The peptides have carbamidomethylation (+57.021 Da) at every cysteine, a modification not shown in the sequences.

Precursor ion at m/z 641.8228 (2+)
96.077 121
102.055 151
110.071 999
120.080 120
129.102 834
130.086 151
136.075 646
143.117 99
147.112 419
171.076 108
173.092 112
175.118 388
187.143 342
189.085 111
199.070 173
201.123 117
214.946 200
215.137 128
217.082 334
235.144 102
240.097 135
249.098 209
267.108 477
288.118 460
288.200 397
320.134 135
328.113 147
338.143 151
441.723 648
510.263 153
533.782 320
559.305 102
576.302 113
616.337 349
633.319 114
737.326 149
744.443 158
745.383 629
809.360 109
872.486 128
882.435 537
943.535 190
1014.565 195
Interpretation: TDALHEGAAELR
Confidence: very high
Modifications: none
Share of listed intensity explained: 54%
Bonds covered: 7 of 11
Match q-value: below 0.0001
Organism: Nasonia vitripennis
Order not fixed by the main ion series: T1-D2, G7-E10
Ion assignments: y(1) 175.118, y(2) 288.200, y(6) 616.337, y(7) 745.383, y(8) 882.435, y(8)(2+) 441.723, y(10)(2+) 533.782, b(2) 217.082, b(3) 288.118, b(2)-H2O 199.070, a(2) 189.085, precursor-NH3(2+) 633.319, int. HE-H2O 249.098, int. HE 267.108, imm. E 102.055, imm. H 110.071

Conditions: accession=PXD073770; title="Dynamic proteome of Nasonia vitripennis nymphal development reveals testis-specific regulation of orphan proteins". The biological material was derived from Nasonia vitripennis. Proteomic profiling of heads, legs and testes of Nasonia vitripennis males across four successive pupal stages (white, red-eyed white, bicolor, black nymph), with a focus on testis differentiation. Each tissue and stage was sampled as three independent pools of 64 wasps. Proteins were cut into peptides with trypsin. Recorded on Q Exactive HF.